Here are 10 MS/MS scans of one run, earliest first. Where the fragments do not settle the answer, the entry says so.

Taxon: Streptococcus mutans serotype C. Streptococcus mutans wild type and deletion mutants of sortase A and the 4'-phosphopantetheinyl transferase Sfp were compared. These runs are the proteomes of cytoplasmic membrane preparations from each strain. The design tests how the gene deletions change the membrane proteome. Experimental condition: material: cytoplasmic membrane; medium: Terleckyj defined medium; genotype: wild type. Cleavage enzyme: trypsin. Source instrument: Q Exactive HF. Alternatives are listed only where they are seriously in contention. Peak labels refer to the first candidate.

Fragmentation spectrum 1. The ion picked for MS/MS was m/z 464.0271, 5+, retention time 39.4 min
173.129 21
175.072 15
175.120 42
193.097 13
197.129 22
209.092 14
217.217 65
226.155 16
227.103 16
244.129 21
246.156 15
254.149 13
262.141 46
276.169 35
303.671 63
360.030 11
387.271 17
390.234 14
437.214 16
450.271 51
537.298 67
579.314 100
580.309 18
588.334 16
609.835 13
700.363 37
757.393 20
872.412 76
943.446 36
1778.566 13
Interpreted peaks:
262.14 y(2)
390.23 y(3)
537.30 y(4)
700.36 y(5)
757.39 y(6)
872.41 y(7)
943.45 y(8)
244.13 y(2)-18
450.27 b(4)-18
579.31 b(5)-18
209.09 int(PE-18)
226.16 int(KP)
227.10 int(PE)
276.17 int(FK)
Possible peptides:
#1 EIKPEMDSDKTVAN(+0.98)GYFKDK, probability 90%

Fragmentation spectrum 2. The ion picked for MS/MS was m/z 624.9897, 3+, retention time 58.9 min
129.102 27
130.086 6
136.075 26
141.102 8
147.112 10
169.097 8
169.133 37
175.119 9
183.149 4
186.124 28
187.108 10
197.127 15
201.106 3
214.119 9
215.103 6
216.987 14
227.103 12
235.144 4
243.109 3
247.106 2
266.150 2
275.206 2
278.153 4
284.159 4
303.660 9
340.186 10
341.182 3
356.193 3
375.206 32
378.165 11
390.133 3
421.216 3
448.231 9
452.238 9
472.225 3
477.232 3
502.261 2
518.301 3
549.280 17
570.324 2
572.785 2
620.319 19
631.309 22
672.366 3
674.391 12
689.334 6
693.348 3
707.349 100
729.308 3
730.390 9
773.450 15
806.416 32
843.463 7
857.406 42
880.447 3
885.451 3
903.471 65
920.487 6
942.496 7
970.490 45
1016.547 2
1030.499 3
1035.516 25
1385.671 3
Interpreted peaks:
175.12 y(1)
448.23 y(3)
549.28 y(4)
620.32 y(5)
707.35 y(6)
806.42 y(7)
903.47 y(8)
452.24 y(8)^2
1016.55 y(9)
631.31 b(5)
857.41 b(7)
970.49 b(8)
689.33 y(6)-18
885.45 y(8)-18
477.23 b(8)-17^2
942.50 a(8)
169.10 int(VS-18)
169.13 int(PV-28)
187.11 int(VS)
197.13 int(PV)
227.10 int(EP)
266.15 int(PVS-18)
284.16 int(PVS)
340.19 int(PEL)
390.13 int(MEE)
Possible peptides:
#1 KIMEEPELPVSATC(+71.04)VR, probability 75%
#2 none of these, probability 25%

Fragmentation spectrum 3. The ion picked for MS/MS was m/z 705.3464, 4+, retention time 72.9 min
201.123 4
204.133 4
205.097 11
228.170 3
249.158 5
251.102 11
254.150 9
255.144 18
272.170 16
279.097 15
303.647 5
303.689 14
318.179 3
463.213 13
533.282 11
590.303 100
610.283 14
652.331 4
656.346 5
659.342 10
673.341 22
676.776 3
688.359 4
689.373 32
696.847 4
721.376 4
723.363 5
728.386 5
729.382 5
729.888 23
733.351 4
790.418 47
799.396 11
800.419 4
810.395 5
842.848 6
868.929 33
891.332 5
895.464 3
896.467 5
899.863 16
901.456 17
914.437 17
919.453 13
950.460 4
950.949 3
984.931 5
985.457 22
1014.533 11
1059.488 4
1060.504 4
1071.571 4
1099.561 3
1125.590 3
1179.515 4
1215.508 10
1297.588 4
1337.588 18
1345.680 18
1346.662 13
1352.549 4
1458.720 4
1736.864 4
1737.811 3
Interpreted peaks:
272.17 y(2)
533.28 y(4)
590.30 y(5)
689.37 y(6)
790.42 y(7)
919.45 y(8)
249.16 b(5)^2
1125.59 b(10)
1345.68 b(12)
673.34 b(12)^2
729.89 b(13)^2
1736.86 b(15)
868.93 b(15)^2
950.46 b(16)^2
255.14 y(2)-17
901.46 y(8)-18
254.15 b(3)-18
721.38 b(13)-17^2
201.12 int(TV)
228.17 int(VK)
251.10 int(YD-28)
279.10 int(YD)
Possible peptides:
#1 ATVKPIRDEDGYIYDYETVGNFPR, probability 90%

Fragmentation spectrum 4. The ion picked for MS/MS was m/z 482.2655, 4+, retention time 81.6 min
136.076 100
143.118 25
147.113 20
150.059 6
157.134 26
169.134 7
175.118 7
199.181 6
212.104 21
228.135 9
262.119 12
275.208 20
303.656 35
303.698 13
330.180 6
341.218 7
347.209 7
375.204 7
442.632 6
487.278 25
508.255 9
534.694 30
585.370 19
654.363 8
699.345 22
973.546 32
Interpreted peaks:
147.11 y(1)
275.21 y(2)
973.55 y(8)
487.28 y(8)^2
262.12 b(3)
375.20 b(4)
347.21 a(4)
212.10 int(PN)
228.14 int(GGL)
341.22 int(GGLL)
699.35 int(PNMKLD)
136.08 imm(Y)
Possible peptides:
#1 FGGLLMYGIPNMKLDKK with an M+1 precursor, probability 90%

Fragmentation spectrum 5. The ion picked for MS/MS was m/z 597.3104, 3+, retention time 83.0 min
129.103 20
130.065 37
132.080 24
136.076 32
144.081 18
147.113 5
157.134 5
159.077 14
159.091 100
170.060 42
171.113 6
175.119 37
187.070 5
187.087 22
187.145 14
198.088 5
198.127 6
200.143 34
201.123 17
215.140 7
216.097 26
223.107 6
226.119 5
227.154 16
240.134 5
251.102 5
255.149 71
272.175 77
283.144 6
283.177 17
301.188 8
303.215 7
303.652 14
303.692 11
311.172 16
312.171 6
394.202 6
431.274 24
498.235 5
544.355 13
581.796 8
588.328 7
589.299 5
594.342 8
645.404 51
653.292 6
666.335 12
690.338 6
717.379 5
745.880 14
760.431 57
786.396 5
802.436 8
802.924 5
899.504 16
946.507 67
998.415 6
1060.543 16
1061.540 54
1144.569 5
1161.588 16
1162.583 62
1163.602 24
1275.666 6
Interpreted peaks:
175.12 y(1)
303.22 y(2)
431.27 y(3)
544.36 y(4)
645.40 y(5)
760.43 y(6)
946.51 y(7)
1061.54 y(8)
1162.58 y(9)
581.80 y(9)^2
1275.67 y(10)
717.38 y(12)^2
745.88 y(13)^2
802.44 y(14)^2
1144.57 y(9)-18
272.18 a(2)
159.08 int(GT)
171.11 int(LG)
187.15 int(TL-28)
198.09 int(GGT-18)
215.14 int(TL)
216.10 int(GGT)
159.09 imm(W)
Possible peptides:
#1 WLGGTLTN(+0.98)WDTIQKR, probability 99%

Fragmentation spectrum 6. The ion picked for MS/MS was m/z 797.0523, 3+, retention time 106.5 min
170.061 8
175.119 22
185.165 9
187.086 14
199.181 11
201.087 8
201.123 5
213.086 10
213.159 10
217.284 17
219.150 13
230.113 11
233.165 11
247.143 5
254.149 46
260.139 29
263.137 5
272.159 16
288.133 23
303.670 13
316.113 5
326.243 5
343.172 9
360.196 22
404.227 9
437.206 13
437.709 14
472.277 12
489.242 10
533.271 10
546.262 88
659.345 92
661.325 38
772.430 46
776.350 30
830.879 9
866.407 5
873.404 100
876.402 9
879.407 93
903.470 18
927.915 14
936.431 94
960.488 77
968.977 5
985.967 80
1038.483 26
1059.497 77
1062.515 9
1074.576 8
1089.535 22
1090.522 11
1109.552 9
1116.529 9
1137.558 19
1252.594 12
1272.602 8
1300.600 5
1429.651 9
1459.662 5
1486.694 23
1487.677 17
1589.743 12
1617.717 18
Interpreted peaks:
175.12 y(1)
360.20 y(3)
489.24 y(4)
546.26 y(5)
659.35 y(6)
772.43 y(7)
903.47 y(8)
960.49 y(9)
1089.54 y(10)
1252.59 y(11)
830.88 y(15)^2
879.41 y(16)^2
936.43 y(17)^2
985.97 y(18)^2
1059.50 y(19)^2
272.16 b(3)
1038.48 b(10)
1137.56 b(11)
1300.60 b(12)
1429.65 b(13)
1486.69 b(14)
1617.72 b(15)
343.17 y(3)-17
927.92 y(17)-17^2
254.15 b(3)-18
1109.55 a(11)
219.15 int(FV-28)
247.14 int(FV)
263.14 int(VY)
Possible peptides:
#1 GTIFVNPGTEVYEGMIIGENAR and a sodium ion in place of a proton (+21.982 Da), position not fixed by the fragments, probability 90%

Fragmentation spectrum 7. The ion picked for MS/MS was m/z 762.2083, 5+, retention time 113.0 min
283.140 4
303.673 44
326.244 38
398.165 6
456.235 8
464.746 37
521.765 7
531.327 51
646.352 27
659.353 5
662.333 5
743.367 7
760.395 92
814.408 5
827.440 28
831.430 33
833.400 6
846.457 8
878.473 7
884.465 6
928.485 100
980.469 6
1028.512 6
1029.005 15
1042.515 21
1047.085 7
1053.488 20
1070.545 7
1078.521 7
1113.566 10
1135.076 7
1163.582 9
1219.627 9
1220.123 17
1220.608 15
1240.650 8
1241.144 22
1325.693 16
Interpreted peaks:
531.33 y(5)
646.35 y(6)
760.40 y(7)
831.43 y(8)
928.49 y(9)
464.75 y(9)^2
521.77 y(10)^2
326.24 b(3)
1047.09 b(19)^2
1240.65 b(23)^2
827.44 b(23)^3
743.37 y(7)-17
814.41 y(8)-17
456.24 y(9)-17^2
283.14 int(NPA)
398.17 int(PAND)
1241.14 b(23)^2 iso1
Possible peptides:
#1 VLLVSPFDKSSLKDIEHAINASDIGINPANDGSVIR with an M+2 precursor, probability 60%
#2 VLLVSPFDKSSLKDIEHAIN(+0.98)ASDIGINPANDGSVIR with an M+1 precursor, probability 25%
The extra dalton could be deamidation or an isotope peak.

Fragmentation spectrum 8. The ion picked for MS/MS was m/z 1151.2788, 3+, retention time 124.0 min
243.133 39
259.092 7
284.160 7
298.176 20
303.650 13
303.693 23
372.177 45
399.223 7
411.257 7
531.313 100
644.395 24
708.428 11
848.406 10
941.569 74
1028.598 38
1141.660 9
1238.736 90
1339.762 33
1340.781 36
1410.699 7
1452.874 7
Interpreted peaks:
531.31 y(5)
644.40 y(6)
941.57 y(9)
1028.60 y(10)
1238.74 y(12)
1452.87 y(14)
243.13 b(2)
372.18 b(3)
259.09 int(EE)
284.16 int(PSV)
298.18 int(PLS)
399.22 int(TPLS)
411.26 int(PSIL)
Possible peptides:
#1 IEEVGSANFFGITKDNEFITPLSPSILPSVTK with an M+1 precursor, probability 80%
#2 none of these, probability 20%

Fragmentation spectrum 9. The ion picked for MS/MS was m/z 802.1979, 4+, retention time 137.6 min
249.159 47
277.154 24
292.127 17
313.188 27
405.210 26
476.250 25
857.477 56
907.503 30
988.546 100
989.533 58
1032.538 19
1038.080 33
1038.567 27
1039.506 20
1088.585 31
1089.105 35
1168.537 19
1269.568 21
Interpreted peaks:
857.48 y(15)^2
988.55 y(17)^2
1038.08 y(18)^2
1088.59 y(19)^2
277.15 b(2)
405.21 b(3)
476.25 b(4)
249.16 a(2)
292.13 int(YQ)
313.19 int(QAI)
Possible peptides:
#1 IYQAILGAAQTVYVLDDALRQDLAQVTKK with an M+1 precursor, probability 90%

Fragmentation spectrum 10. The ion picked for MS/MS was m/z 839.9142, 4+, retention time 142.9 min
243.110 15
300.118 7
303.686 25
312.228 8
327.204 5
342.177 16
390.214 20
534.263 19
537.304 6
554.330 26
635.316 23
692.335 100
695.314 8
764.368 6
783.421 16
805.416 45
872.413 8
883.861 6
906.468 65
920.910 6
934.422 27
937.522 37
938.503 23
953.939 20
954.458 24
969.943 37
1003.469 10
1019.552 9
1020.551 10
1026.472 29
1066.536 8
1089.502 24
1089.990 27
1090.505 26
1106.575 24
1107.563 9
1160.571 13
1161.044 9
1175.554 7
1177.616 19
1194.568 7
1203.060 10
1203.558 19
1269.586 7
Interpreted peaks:
390.21 y(3)
534.26 y(5)
635.32 y(6)
692.34 y(7)
805.42 y(8)
906.47 y(9)
1019.55 y(10)
1106.58 y(11)
1177.62 y(12)
872.41 y(17)^2
953.94 y(18)^2
1003.47 y(19)^2
1089.50 y(21)^2
1203.06 y(24)^2
312.23 b(3)
554.33 b(5)
1066.54 b(11)
1194.57 y(24)-17^2
537.30 b(5)-17
243.11 int(NQ)
300.12 int(PDS)
327.20 int(LVN)
342.18 int(VNQ)
1020.55 y(10) iso1
1203.56 y(24)^2 iso1
Possible peptides:
#1 VLVNQPDSVGGIGDVYTDALQASLTLGTGSWGK plus a calcium ion in place of two protons (+37.947 Da), site not determined, probability 90%